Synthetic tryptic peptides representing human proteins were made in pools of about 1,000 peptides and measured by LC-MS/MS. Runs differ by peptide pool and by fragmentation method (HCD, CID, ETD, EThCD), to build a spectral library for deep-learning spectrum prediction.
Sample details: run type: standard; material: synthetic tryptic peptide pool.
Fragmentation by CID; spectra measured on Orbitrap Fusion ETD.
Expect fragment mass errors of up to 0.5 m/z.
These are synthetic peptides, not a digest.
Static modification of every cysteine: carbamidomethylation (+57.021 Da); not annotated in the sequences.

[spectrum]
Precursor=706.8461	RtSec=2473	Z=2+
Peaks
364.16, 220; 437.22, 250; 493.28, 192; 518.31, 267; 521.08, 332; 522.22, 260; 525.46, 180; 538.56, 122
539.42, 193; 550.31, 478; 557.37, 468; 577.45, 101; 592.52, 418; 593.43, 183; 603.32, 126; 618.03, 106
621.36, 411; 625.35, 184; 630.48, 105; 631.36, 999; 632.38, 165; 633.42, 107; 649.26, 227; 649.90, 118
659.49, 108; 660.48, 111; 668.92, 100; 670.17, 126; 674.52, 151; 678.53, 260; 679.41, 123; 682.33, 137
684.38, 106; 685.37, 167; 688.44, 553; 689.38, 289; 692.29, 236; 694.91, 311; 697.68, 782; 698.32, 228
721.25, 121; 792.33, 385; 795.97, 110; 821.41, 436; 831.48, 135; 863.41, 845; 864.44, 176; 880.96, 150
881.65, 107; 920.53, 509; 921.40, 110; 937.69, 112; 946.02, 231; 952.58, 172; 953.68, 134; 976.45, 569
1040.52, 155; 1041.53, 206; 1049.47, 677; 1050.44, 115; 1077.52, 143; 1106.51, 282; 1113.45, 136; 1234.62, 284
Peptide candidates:
1. DLAHLAAEVEGKC (confidence 99%)
Monoisotopic mass: 1411.6766 Da
Precursor mass error: +0.8 ppm
Intensity explained: 48%
Bond coverage: 10 of 12
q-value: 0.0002
Neutral mass: 1411.678 Da
Peptide ends: one end was not made by the enzyme
Ions assigned:
| m/z | ion |
|---|---|
| 364.16 | y(3) |
| 437.22 | b(4) |
| 493.28 | y(4) |
| 550.31 | b(5) |
| 557.37 | y(10)++ |
| 603.32 | b(6)-H2O |
| 621.36 | b(6) |
| 692.29 | b(7) |
| 697.68 | p-H2O++ |
| 721.25 | y(6) |
| 792.33 | y(7) |
| 821.41 | b(8) |
| 863.41 | y(8) |
| 864.44 | y(8) isotope |
| 920.53 | b(9) |
| 921.40 | b(9) isotope |
| 976.45 | y(9) |
| 1049.47 | b(10) |
| 1050.44 | b(10) isotope |
| 1106.51 | b(11) |
| 1113.45 | y(10) |
| 1234.62 | b(12) |